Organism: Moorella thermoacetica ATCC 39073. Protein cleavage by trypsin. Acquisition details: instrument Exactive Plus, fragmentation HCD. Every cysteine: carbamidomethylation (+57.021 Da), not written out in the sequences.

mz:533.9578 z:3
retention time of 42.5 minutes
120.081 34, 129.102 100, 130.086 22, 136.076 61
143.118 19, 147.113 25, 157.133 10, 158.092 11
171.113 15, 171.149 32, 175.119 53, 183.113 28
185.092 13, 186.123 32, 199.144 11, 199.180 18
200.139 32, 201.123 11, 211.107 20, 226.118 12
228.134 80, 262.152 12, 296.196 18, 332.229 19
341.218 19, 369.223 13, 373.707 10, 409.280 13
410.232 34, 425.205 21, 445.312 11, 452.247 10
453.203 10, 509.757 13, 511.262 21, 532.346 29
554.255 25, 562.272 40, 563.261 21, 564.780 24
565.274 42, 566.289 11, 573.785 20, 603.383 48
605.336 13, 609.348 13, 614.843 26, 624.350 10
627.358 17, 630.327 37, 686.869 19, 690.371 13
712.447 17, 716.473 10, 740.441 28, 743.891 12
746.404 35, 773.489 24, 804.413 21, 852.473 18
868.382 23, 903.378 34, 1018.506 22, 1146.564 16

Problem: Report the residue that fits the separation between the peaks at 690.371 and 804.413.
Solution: Observed 114.042, residue mass 114.043, matched to asparagine (N).

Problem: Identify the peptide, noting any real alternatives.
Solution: LNLLQDVNKHYSR, confident, 99%

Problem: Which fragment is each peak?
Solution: b2 228.134 | imm. Y 136.076 | y1 175.119 | y9-NH3^2 565.274 | y4 562.272 | y10^2 630.327 | a2 200.139 | y9-H2O^2 564.780 | y8 1018.506 | y6 804.413 | b2-NH3 211.107 | y9^2 573.785 | y11^2 686.869 | b3 341.218 | y9 1146.564 | y8^2 509.757 | y5 690.371 | y12^2 743.891 | y2 262.152 | y1-NH3 158.092 | y7^2 452.247

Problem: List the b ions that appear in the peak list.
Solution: b2 and b3.

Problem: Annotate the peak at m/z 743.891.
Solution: The peak at m/z 743.891 is assigned to y12^2, which represents the last 12 residues (NLLQDVNKHYSR), charge 2+.